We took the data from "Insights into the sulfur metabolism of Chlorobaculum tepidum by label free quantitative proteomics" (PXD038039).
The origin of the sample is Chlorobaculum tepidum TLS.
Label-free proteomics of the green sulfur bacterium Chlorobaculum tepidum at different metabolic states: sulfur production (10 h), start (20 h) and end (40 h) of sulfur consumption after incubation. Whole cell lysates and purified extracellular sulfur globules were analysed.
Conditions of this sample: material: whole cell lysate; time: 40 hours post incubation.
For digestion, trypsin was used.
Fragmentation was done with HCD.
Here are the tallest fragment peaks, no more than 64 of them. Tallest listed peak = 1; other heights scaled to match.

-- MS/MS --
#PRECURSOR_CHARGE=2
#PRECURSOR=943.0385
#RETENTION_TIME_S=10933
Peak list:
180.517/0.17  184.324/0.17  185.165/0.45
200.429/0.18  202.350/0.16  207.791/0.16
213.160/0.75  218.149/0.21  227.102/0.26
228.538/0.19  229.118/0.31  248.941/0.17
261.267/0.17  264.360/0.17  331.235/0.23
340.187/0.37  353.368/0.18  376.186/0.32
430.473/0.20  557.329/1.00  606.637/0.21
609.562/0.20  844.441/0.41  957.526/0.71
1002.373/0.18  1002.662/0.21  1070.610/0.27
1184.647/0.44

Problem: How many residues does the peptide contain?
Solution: 17 residues long.

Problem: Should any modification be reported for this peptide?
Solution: None to report.

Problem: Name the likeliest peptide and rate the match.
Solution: VIVEFLNLIASEPEIAK
Match probability: 99%

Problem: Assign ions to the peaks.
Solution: 185.165 a2; 213.160 b2; 218.149 y2; 227.102 EP internal; 229.118 VE internal; 331.235 y3; 340.187 PEI internal; 376.186 VEF internal; 557.329 y5; 844.441 y8; 957.526 y9; 1070.610 y10; 1184.647 y11

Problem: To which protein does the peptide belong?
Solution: Methionine synthase (metH, Q8KBD1), residues 410 to 426.

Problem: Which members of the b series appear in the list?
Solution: b2.

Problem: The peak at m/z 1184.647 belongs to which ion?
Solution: That's y11 at m/z 1184.647, in other words the last 11 residues (NLIASEPEIAK), charge 1+.

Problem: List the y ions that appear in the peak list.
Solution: y2, y3, y5, y8, y9, y10 and y11.